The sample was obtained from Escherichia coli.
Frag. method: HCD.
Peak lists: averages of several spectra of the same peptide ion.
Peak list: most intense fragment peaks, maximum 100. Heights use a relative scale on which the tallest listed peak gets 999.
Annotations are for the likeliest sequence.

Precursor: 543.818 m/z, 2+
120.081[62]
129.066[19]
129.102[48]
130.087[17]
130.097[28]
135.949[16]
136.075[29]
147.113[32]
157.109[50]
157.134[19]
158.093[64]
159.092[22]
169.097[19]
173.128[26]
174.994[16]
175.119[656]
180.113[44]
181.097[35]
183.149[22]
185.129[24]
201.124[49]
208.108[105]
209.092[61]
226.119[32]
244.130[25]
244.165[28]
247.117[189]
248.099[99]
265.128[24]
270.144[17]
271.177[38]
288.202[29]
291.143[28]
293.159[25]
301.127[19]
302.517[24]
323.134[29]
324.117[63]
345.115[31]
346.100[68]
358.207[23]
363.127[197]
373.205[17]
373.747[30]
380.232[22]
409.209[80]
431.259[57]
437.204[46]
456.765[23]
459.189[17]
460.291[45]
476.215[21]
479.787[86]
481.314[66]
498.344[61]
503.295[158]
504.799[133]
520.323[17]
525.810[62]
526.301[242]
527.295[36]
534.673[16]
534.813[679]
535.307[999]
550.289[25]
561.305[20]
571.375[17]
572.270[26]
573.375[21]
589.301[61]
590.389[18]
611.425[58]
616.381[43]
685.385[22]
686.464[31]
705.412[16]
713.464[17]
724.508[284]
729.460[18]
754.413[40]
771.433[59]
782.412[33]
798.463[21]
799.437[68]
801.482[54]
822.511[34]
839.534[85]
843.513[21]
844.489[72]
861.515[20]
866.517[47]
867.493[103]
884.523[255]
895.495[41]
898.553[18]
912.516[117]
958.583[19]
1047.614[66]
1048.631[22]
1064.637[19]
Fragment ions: 157.109: y1-H2O, 158.093: y1-NH3, 175.119: y1, 208.108: b2-H2O, 209.092: b2-NH3, 226.119: b2, 271.177: y2-NH3, 288.202: y2, 345.115: b3-H2O, 346.100: b3-NH3, 363.127: b3, 431.259: y7²⁺, 459.189: b4-NH3, 476.215: b4, 479.787: y8²⁺, 481.314: y4-NH3, 498.344: y4, 534.813: prec-H2O²⁺, 535.307: prec-NH3²⁺, 561.305: a5, 572.270: b5-NH3, 589.301: b5, 611.425: y5, 724.508: y6, 771.433: a7, 782.412: b7-NH3, 799.437: b7, 843.513: y7-H2O, 844.489: y7-NH3, 861.515: y7, 884.523: a8, 895.495: b8-NH3, 912.516: b8, 958.583: y8
Likeliest peptide: QPDLIPLLR and a sodium ion in place of a proton (+21.982 Da), position not fixed by the fragments (confidence 99%)
Source protein: ATP synthase subunit c (atpE, P68699) | Protein positions: 42-50